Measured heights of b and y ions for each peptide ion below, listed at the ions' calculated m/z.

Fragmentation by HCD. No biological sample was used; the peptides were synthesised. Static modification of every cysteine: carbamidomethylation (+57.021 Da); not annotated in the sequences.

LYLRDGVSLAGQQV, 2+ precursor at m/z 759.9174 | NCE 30
118.0863 4 [y1]
246.1448 62 [y2]
277.1547 15 [b2]
374.2034 5 [y3]
390.2387 2 [b3]
431.2249 9 [y4]
452.7480 8 [b8^2+]
502.2620 13 [y5]
509.2900 10 [b9^2+]
544.8086 11 [b10^2+]
546.3398 12 [b4]
573.3193 4 [b11^2+]
615.3461 4 [y6]
637.3486 9 [b12^2+]
661.3668 10 [b5]
701.3779 21 [b13^2+]
702.3781 5 [y7]
718.3882 6 [b6]
817.4567 49 [b7]
904.4887 35 [b8]
1017.5728 65 [b9]
1088.6099 100 [b10]
1129.5961 7 [y11]
1145.6313 44 [b11]
1242.6801 8 [y12]
1273.6899 69 [b12]
1401.7485 1 [b13]

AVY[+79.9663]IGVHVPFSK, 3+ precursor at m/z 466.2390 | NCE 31
147.1128 14 [y1]
171.1128 20 [b2]
234.1448 34 [y2]
239.6366 2 [y4^2+]
357.7003 20 [y6^2+]
381.2133 11 [y3]
407.2345 6 [y7^2+]
410.6913 20 [b7^2+]
414.1425 28 [b3]
435.7452 22 [y8^2+]
478.2660 100 [y4]
492.2873 17 [y9^2+]
527.2265 3 [b4]
577.3344 22 [y5]
584.2480 13 [b5]
613.8021 47 [y10^2+]
663.3363 11 [y11^2+]
683.3164 9 [b6]
714.3933 16 [y6]
813.4617 2 [y7]
820.3753 9 [b7]
870.4832 21 [y8]
983.5673 4 [y9]

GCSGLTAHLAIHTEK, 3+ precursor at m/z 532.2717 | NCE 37
147.1128 48 [y1]
218.0594 87 [b2]
257.6346 3 [y4^2+]
276.1554 29 [y2]
305.0914 12 [b3]
314.1767 4 [y5^2+]
377.2031 72 [y3]
406.2372 4 [y7^2+]
474.7667 76 [y8^2+]
510.2853 27 [y9^2+]
514.2620 92 [y4]
560.8091 49 [y10^2+]
617.3511 18 [y11^2+]
627.3461 38 [y5]
645.8619 34 [y12^2+]
689.3779 76 [y13^2+]
698.3832 100 [y6]
811.4672 88 [y7]
948.5261 65 [y8]
1019.5632 34 [y9]
1120.6110 18 [y10]
1233.6949 3 [y11]

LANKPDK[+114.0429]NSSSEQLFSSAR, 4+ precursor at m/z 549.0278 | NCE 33
175.1190 8 [y1]
185.1284 11 [b2]
246.1561 4 [y2]
284.1479 5 [y5^2+]
299.1714 7 [b3]
333.1881 17 [y3]
420.2201 84 [y4]
427.2664 4 [b4]
462.5600 2 [b12^3+]
505.2462 1 [b13^3+]
567.2885 100 [y5]
585.2991 1 [b10^2+]
628.8151 3 [b11^2+]
639.3461 2 [b6]
656.8101 1 [y12^2+]
670.3276 2 [y17^3+]
680.3726 31 [y6]
693.3364 11 [b12^2+]
757.3657 13 [b13^2+]
808.4312 6 [y7]
813.9077 3 [b14^2+]
881.4839 2 [b7]
883.9188 2 [y15^2+]
995.5269 3 [b8]
1082.5588 1 [b9]
1169.5909 2 [b10]

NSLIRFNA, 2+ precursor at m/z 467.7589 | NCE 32
202.0822 25 [b2]
204.0979 3 [y2]
315.1663 13 [b3]
351.1663 2 [y3]
507.2674 31 [y4]
584.3515 5 [b5]
620.3515 100 [y5]
731.4199 4 [b6]
733.4355 63 [y6]
820.4676 21 [y7]

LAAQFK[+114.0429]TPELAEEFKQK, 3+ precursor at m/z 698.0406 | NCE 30
147.1128 15 [y1]
185.1284 100 [b2]
256.1656 22 [b3]
275.1714 14 [y2]
340.1923 9 [y5^2+]
384.2242 16 [b4]
403.2664 14 [y3]
404.7136 5 [y6^2+]
440.2322 14 [y7^2+]
486.2691 4 [b8^2+]
496.7742 11 [y8^2+]
531.2925 10 [b5]
550.3348 24 [y4]
550.7904 2 [b9^2+]
561.2955 2 [y9^2+]
609.8219 57 [y10^2+]
660.3457 52 [y11^2+]
679.3774 27 [y5]
773.4304 11 [b6]
781.4147 34 [y12^2+]
808.4199 44 [y6]
845.4278 3 [b14^2+]
854.9489 66 [y13^2+]
874.4781 13 [b7]
879.4570 64 [y7]
918.9781 14 [y14^2+]
954.4967 39 [y15^2+]
990.0153 15 [y16^2+]
992.5411 32 [y8]
1100.5735 8 [b9]
1121.5837 9 [y9]
1213.6576 3 [b10]
1218.6365 70 [y10]
1319.6842 23 [y11]
1561.8220 3 [y12]

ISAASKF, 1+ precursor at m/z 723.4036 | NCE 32
166.0863 10 [y1]
201.1234 32 [b2]
272.1605 55 [b3]
294.1812 100 [y2]
343.1976 35 [b4]
381.2133 76 [y3]
430.2296 17 [b5]
452.2504 40 [y4]
523.2875 42 [y5]
558.3246 26 [b6]
610.3195 42 [y6]

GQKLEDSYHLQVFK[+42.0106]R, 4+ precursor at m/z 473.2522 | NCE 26
175.1190 14 [y1]
186.0873 13 [b2]
246.6501 11 [y3^2+]
296.1843 10 [y4^2+]
314.1823 3 [b3]
345.2245 54 [y2]
427.2664 10 [b4]
485.2851 21 [y7^2+]
492.2929 100 [y3]
529.7487 11 [b9^2+]
566.8167 31 [y8^2+]
568.9738 82 [y13^3+]
586.2908 21 [b10^2+]
591.3613 27 [y4]
610.3328 45 [y9^2+]
650.3200 31 [b11^2+]
667.8462 76 [y10^2+]
699.8542 13 [b12^2+]
719.4199 27 [y5]
732.3675 24 [y11^2+]
788.9095 22 [y12^2+]
832.5040 20 [y6]

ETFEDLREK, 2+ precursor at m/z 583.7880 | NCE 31
147.1128 46 [y1]
231.0975 33 [b2]
276.1554 7 [y2]
330.6874 5 [y5^2+]
378.1660 9 [b3]
395.2087 14 [y6^2+]
432.2565 26 [y3]
468.7429 100 [y7^2+]
507.2086 4 [b4]
519.2667 63 [y8^2+]
545.3406 84 [y4]
622.2355 4 [b5]
660.3675 96 [y5]
789.4101 95 [y6]
936.4785 95 [y7]
1020.4633 12 [b8]
1037.5262 9 [y8]

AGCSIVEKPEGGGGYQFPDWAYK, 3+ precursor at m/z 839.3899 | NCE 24
129.0659 4 [b2]
147.1128 5 [y1]
289.0965 32 [b3]
310.1761 12 [y2]
376.1285 11 [b4]
381.2133 9 [y3]
390.1898 7 [y6^2+]
463.7240 5 [y7^2+]
489.2126 19 [b5]
527.7533 5 [y8^2+]
567.2925 12 [y4]
588.2810 11 [b6]
609.2849 3 [y9^2+]
650.3035 5 [b14^2+]
666.3064 2 [y11^2+]
682.3195 4 [y5]
717.3236 7 [b7]
723.3279 3 [y13^2+]
731.8352 8 [b15^2+]
779.3723 73 [y6]
787.8492 1 [y14^2+]
795.8645 13 [b16^2+]
836.3755 24 [y15^2+]
845.4186 5 [b8]
869.3987 11 [b17^2+]
900.4230 24 [y16^2+]
926.4407 49 [y7]
964.9443 36 [y17^2+]
975.4385 2 [b19^2+]
1014.4785 100 [y18^2+]
1054.4993 23 [y8]
1068.4781 1 [b20^2+]
1071.0205 30 [y19^2+]
1071.5139 37 [b10]
1114.5366 44 [y20^2+]
1128.5354 1 [b11]
1185.5569 2 [b12]
1194.5519 3 [y21^2+]
1217.5626 4 [y9]
1223.0626 2 [y22^2+]
1242.5784 3 [b13]
1274.5841 3 [y10]
1299.5997 6 [b14]
1331.6055 2 [y11]
1388.6270 2 [y12]
1445.6484 3 [y13]
1462.6631 8 [b15]
1574.6910 1 [y14]
1590.7217 2 [b16]
1671.7438 7 [y15]

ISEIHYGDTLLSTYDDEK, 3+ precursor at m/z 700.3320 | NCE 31
147.1128 6 [y1]
201.1234 10 [b2]
276.1554 16 [y2]
330.1660 3 [b3]
391.1823 12 [y3]
506.2093 16 [y4]
508.7378 8 [b9^2+]
565.2798 2 [b10^2+]
580.3090 10 [b5]
669.2726 31 [y5]
743.3723 12 [b6]
770.3203 33 [y6]
800.3937 6 [b7]
828.8730 4 [y14^2+]
857.3523 100 [y7]
915.4207 12 [b8]
949.9363 2 [y16^2+]
970.4364 38 [y8]
993.4524 8 [y17^2+]
1016.4683 47 [b9]
1083.5204 4 [y9]
1129.5524 32 [b10]
1184.5681 2 [y10]
1242.6365 4 [b11]
1356.6166 3 [y12]
1519.6798 2 [y13]

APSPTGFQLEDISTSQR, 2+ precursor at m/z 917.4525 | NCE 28
169.0972 9 [b2]
175.1190 3 [y1]
256.1292 9 [b3]
390.2096 6 [y3]
454.2296 6 [b5]
491.2572 6 [y4]
578.2892 18 [y5]
658.3195 6 [b7]
691.3734 18 [y6]
786.3781 6 [b8]
789.8915 100 [y14^2+]
806.4003 15 [y7]
833.4076 30 [y15^2+]
881.9340 24 [y16^2+]
899.4622 6 [b9]
935.4429 21 [y8]
1048.5270 21 [y9]
1143.5317 6 [b11]
1176.5854 15 [y10]
1323.6539 6 [y11]
1380.6754 12 [y12]
1481.7230 3 [y13]
1578.7759 3 [y14]
1665.8079 6 [y15]

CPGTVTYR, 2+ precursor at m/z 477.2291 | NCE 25
175.1190 10 [y1]
258.0907 18 [b2]
315.1122 15 [b3]
338.1823 11 [y2]
397.2138 78 [y7^2+]
416.1598 11 [b4]
439.2299 44 [y3]
515.2283 2 [b5]
538.2984 46 [y4]
639.3461 26 [y5]
696.3675 100 [y6]
793.4203 32 [y7]

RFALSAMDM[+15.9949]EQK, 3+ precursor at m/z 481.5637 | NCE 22
147.1128 12 [y1]
275.1714 6 [y2]
288.1686 6 [b5^2+]
333.6418 6 [y5^2+]
375.2139 22 [b3]
399.1620 37 [y6^2+]
404.2140 2 [y3]
434.6806 10 [y7^2+]
478.1966 5 [y8^2+]
488.2980 40 [b4]
520.2386 2 [b9^2+]
551.2494 15 [y4]
575.3300 47 [b5]
584.7599 2 [b10^2+]
646.3671 100 [b6]
648.7892 2 [b11^2+]
666.2763 84 [y5]
777.4076 9 [b7]
797.3168 57 [y6]
868.3539 14 [y7]
892.4346 4 [b8]
955.3859 7 [y8]